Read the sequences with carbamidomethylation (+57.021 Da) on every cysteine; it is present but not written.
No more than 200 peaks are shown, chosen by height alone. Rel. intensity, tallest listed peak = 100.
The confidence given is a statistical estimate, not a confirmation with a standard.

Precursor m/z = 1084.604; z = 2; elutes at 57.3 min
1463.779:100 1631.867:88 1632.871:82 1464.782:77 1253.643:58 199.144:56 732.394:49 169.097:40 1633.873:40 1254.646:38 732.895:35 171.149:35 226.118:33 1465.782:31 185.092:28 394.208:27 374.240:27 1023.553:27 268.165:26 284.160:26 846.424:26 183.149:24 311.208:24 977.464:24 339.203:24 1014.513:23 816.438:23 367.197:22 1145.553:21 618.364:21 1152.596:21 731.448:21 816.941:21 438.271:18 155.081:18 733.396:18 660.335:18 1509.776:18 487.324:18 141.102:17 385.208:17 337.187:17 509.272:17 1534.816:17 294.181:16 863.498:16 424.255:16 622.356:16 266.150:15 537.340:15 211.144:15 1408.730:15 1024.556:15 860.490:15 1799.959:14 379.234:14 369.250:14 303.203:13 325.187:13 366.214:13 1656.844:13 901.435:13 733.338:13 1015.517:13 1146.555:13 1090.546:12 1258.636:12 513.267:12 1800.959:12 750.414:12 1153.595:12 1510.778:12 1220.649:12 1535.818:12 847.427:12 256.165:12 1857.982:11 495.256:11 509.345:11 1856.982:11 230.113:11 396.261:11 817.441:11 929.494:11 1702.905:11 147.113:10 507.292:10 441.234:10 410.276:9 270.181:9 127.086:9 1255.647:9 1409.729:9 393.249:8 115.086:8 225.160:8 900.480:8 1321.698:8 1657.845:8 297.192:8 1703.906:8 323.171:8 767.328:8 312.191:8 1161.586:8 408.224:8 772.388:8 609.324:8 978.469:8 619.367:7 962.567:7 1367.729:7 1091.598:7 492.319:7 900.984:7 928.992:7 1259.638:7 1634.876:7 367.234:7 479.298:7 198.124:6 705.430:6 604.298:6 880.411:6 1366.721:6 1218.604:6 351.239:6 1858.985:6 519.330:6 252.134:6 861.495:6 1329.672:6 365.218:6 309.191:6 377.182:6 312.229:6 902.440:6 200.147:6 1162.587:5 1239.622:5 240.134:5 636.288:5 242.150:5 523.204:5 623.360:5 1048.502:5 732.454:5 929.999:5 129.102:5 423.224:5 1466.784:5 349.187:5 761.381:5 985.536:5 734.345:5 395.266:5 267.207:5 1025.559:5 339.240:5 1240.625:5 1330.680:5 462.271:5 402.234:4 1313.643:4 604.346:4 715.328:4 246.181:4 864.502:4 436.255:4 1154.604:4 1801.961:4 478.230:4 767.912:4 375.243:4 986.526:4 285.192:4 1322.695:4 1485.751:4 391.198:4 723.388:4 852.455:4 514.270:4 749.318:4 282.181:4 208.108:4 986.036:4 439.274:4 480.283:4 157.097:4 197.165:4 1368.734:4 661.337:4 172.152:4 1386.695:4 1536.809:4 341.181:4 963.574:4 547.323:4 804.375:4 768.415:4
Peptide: VVIGPAPAPITEYELMIAGVK
Confidence: 99%
Close rivals: none close
Mods: none; Calculated mass: 2167.1963 Da; Backbone bonds with an ion: 19 of 20
Fragment annotation: 127.086: int GP-CO, 129.102: y1-H2O, 141.102: int PA-CO, 147.113: y1, 155.081: int GP, 157.097: int GV, 169.097: int PA, 171.149: a2, 172.152: a2 iso1, 183.149: int PI-CO, 199.144: b2, 200.147: b2 iso1, 211.144: int PI, 226.118: int GPA, 240.134: int APA, 242.150: int IAG, 246.181: y2, 266.150: int PAP, 268.165: int IGP, 270.181: int VIG, 282.181: int API, 285.192: y3-H2O, 294.181: int PIT-H2O, 303.203: y3, 312.191: int PIT, 312.229: b3, 323.171: int GPAP, 337.187: int PAPA, 339.203: int IGPA, 351.239: b4-H2O, 367.234: int VIGP, 369.250: b4, 374.240: y4, 375.243: y4 iso1, 379.234: int PAPI, 441.234: int PITE, 480.283: int PAPIT, 487.324: y5, 509.345: a6, 519.330: b6-H2O, 523.204: int TEYE, 537.340: b6, 547.323: int PAPAPI, 604.298: int PITEY, 609.324: int PAPITE, 618.364: y6, 619.367: y6 iso1, 705.430: b8, 723.388: y13-H2O 2+, 731.448: y7, 732.394: y13 2+, 732.454: y7 iso1, 732.895: y13 2+ iso1, 733.338: int PITEYE, 733.396: y13 2+ iso2, 734.345: int PITEYE iso1, 767.912: y14 2+, 768.415: y14 2+ iso1, 816.438: y15 2+, 816.941: y15 2+ iso1, 817.441: y15 2+ iso2, 860.490: y8, 861.495: y8 iso1, 900.480: y17 2+, 900.984: y17 2+ iso1, 928.992: y18 2+, 929.494: y18 2+ iso1, 929.999: y18 2+ iso2, 985.536: y19 2+, 986.036: y19 2+ iso1, 1023.553: y9, 1024.556: y9 iso1, 1025.559: y9 iso2, 1152.596: y10, 1153.595: y10 iso1, 1154.604: y10 iso2, 1253.643: y11, 1254.646: y11 iso1, 1255.647: y11 iso2, 1366.721: y12, 1367.729: y12 iso1, 1368.734: y12 iso2, 1463.779: y13, 1464.782: y13 iso1, 1465.782: y13 iso2, 1466.784: y13 iso3, 1534.816: y14, 1535.818: y14 iso1, 1536.809: y14 iso2, 1631.867: y15, 1632.871: y15 iso1, 1633.873: y15 iso2, 1634.876: y15 iso3, 1702.905: y16, 1703.906: y16 iso1, 1799.959: y17, 1800.959: y17 iso1, 1801.961: y17 iso2, 1856.982: y18, 1857.982: y18 iso1, 1858.985: y18 iso2

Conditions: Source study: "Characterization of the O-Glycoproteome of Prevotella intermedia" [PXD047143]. Sampled organism(s): Prevotella intermedia ATCC 25611 = DSM 20706. Conditions of this sample: strain: ATCC 25611. Proteolytic enzyme: trypsin. Which instrument? Orbitrap Fusion Lumos.